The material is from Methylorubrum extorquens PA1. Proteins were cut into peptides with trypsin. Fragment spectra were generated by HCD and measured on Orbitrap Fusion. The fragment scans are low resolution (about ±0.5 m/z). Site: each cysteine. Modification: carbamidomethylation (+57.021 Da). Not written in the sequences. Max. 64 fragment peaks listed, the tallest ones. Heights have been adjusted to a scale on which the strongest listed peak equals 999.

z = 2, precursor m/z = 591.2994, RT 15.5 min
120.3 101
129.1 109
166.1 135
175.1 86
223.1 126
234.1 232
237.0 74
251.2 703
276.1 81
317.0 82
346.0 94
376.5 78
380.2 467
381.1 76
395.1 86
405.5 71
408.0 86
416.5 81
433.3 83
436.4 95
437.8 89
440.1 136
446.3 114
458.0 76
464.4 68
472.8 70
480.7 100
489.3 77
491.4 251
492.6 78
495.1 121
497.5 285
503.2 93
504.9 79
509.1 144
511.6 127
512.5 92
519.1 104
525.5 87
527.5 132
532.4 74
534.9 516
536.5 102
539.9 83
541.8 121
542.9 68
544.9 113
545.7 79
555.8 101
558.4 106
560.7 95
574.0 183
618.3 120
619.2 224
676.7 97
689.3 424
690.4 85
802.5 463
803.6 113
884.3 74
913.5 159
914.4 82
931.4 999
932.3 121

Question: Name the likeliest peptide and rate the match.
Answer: LHELAEANER - confident, 99%

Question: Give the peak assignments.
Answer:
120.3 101 none
129.1 109 none
166.1 135 none
175.1 86 y1
223.1 126 a2
234.1 232 none
237.0 74 none
251.2 703 b2
276.1 81 none
317.0 82 none
346.0 94 none
376.5 78 none
380.2 467 b3
381.1 76 b3 isotope
395.1 86 none
405.5 71 none
408.0 86 none
416.5 81 none
433.3 83 none
436.4 95 none
437.8 89 none
440.1 136 none
446.3 114 none
458.0 76 none
464.4 68 none
472.8 70 none
480.7 100 none
489.3 77 y4
491.4 251 none
492.6 78 none
495.1 121 none
497.5 285 none
503.2 93 none
504.9 79 none
509.1 144 none
511.6 127 none
512.5 92 none
519.1 104 none
525.5 87 none
527.5 132 none
532.4 74 none
534.9 516 y9++
536.5 102 none
539.9 83 none
541.8 121 none
542.9 68 none
544.9 113 none
545.7 79 none
555.8 101 none
558.4 106 none
560.7 95 none
574.0 183 none
618.3 120 y5
619.2 224 none
676.7 97 none
689.3 424 y6
690.4 85 y6 isotope
802.5 463 y7
803.6 113 y7 isotope
884.3 74 none
913.5 159 y8-H2O
914.4 82 none
931.4 999 y8
932.3 121 y8 isotope